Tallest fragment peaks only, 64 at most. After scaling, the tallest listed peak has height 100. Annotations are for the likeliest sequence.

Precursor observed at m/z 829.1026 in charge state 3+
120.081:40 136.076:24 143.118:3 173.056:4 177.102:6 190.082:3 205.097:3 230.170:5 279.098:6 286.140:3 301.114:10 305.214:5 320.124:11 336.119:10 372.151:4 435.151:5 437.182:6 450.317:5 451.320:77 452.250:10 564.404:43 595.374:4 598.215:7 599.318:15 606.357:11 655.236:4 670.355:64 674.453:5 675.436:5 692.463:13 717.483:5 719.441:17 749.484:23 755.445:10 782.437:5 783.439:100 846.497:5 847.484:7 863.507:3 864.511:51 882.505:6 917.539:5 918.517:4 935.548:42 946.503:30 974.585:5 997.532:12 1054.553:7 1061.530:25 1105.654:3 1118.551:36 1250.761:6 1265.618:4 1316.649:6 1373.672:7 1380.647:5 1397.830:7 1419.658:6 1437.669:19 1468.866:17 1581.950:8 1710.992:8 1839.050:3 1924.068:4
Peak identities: 120.08 -> Imm-F, 136.08 -> Imm-Y, 173.06 -> int DG, 177.10 -> int GF-CO, 205.10 -> int GF, 279.10 -> int YD, 286.14 -> int DGL, 301.11 -> int N[Deamidated]GQ, 305.21 -> tag ion, 320.12 -> int DGF, 336.12 -> int YDG, 372.15 -> int AN[Deamidated]GQ, 435.15 -> int DGFD, 451.32 -> y1, 452.25 -> b1, 564.40 -> y2, 599.32 -> b2, 606.36 -> b3-CH4SO, 670.36 -> b3, 674.45 -> y3-H2O, 675.44 -> y3-NH3, 692.46 -> y3, 719.44 -> b4-CH4SO, 749.48 -> y4, 755.45 -> a4, 783.44 -> b4, 847.48 -> y5-NH3, 864.51 -> y5, 882.51 -> b5-CH4SO, 918.52 -> y6-NH3, 935.55 -> y6, 946.50 -> b5, 997.53 -> b6-CH4SO, 1054.55 -> b7-CH4SO, 1061.53 -> b6, 1105.65 -> y8, 1118.55 -> b7, 1265.62 -> b8, 1316.65 -> b9-CH4SO, 1373.67 -> b10-CH4SO, 1380.65 -> b9, 1419.66 -> b10-H2O, 1437.67 -> b10
Likeliest peptide: [TMTpro]-M[Oxidation]FAIYDGFDGLAN[Deamidated]GQIK[TMTpro]
Probability correct: 99%
Mods: a TMTpro tag on the N-terminus, oxidation on M1, deamidation on N13 and a TMTpro tag on K17
Calculated mass: 2484.2856 Da
Mass error: +0.2 ppm
Share of listed intensity explained: 87%
Backbone bonds with an ion: 16 of 16
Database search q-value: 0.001
Protein match: ATP-dependent 6-phosphofructokinase, platelet type (Pfkp, P47860)
Residues: 443-459
Protein's organism: Rattus norvegicus
Observed mass: 2484.286 Da
Stretches of unproven order: none

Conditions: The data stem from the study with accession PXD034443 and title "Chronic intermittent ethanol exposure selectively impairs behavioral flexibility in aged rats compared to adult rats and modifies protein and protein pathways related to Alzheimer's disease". The analysed material came from Rattus norvegicus. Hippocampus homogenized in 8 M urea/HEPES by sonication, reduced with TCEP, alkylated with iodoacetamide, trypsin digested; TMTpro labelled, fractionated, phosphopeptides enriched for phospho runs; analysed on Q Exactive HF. Recorded for this sample: material: hippocampus; time: aged (70 weeks old at start); tmt mix: ethanol gavage and water gavage rats; fraction: 3. The digest was prepared with trypsin. Instrument = Q Exactive HF.